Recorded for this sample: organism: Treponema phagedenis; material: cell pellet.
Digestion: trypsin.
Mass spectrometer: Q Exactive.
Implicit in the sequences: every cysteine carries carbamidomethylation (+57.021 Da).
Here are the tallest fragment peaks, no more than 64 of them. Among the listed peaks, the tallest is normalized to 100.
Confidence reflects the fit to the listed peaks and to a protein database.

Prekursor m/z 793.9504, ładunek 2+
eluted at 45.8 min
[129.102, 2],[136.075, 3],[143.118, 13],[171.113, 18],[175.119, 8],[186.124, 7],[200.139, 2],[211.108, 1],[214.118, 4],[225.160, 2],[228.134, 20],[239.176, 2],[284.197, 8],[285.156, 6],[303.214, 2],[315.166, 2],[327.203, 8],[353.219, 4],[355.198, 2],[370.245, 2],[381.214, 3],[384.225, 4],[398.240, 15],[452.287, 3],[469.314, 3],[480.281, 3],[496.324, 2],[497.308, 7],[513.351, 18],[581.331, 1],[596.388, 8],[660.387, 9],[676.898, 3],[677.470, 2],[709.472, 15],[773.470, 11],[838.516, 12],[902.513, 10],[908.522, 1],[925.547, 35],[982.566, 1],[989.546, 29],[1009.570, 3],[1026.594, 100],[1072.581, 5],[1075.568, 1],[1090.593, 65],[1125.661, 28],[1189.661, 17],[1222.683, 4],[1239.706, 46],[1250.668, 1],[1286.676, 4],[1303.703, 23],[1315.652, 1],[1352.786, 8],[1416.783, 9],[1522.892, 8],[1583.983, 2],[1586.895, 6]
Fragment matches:
y9-CH4SO 1026.594
y9 1090.593
y11-CH4SO 1239.706
y8-CH4SO 925.547
y8 989.546
y10-CH4SO 1125.661
y11 1303.703
internal IN 228.134
y4 513.351
b2 171.113
y10 1189.661
y6-CH4SO 709.472
b4 398.240
a2 143.118
y7-CH4SO 838.516
y6 773.470
y7 902.513
y5 660.387
y12 1416.783
b3 284.197
y12-CH4SO 1352.786
y1 175.119
internal VIN 327.203
y5-CH4SO 596.388
b5 497.308
internal NV-CO 186.124
precursor 1586.895
y9-H2O 1072.581
y11-NH3 1286.676
internal NV 214.118
a5 469.314
b4-NH3 381.214
b5-NH3 480.281
internal NVT 315.166
a4 370.245
y2 303.214
internal IN-CO 200.139
y4-NH3 496.324
b6-NH3 581.331
Peptide call: AVINVTSEIM(ox)PLKR
Reliability: 99%
Runners-up: none
Modifications: oxidation on M10; Monoisotopic mass: 1585.8862 Da; Matched intensity: 91%; Bonds covered: 11 of 13; Precursor neutral mass: 1585.886 Da; Order not fixed by the main ion series: A1-V2, P11-L12